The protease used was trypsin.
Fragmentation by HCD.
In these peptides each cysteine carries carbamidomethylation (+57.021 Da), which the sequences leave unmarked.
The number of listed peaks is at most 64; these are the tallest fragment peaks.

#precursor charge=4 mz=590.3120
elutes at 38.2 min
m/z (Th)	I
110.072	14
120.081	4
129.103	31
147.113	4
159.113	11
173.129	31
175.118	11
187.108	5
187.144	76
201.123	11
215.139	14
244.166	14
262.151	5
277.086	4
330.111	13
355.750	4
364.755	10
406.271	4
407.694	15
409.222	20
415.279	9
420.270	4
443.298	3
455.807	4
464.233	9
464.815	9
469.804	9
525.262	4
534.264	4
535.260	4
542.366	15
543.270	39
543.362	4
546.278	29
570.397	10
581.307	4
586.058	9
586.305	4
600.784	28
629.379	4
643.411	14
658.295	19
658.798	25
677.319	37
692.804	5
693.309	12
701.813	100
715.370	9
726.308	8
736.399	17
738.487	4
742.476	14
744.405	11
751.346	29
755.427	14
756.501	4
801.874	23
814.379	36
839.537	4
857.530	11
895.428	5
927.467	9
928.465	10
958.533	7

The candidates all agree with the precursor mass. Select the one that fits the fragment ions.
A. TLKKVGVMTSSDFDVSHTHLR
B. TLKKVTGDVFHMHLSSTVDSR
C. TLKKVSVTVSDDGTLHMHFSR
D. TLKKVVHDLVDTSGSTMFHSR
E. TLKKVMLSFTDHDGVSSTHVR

Candidate C: TLKKVSVTVSDDGTLHMHFSR.

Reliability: 0.99
Peaks accounted for:
  110.072 Imm-H
  120.081 Imm-F
  159.113 int. VS-28
  173.129 int. VT-28
  175.118 y(1)
  187.108 int. VS
  187.144 a(2)
  201.123 int. VT
  215.139 b(2)
  262.151 y(2)
  407.694 y(6)^2+
  409.222 y(3)
  420.270 b(8)-18^2+
  443.298 int. KKVS
  464.233 y(7)^2+
  469.804 b(9)-18^2+
  534.264 y(9)-18^2+
  543.270 y(9)^2+
  546.278 y(4)
  570.397 b(5)
  586.058 parent-17^4+
  586.305 parent-17^4+ isotope
  600.784 y(10)^2+
  658.295 y(11)^2+
  658.798 y(11)^2+ isotope
  677.319 y(5)
  692.804 y(12)-18^2+
  693.309 y(12)-17^2+
  701.813 y(12)^2+
  715.370 y(19)^3+
  738.487 b(7)-18
  751.346 y(13)^2+
  756.501 b(7)
  801.874 y(14)^2+
  814.379 y(6)
  839.537 b(8)-18
  927.467 y(7)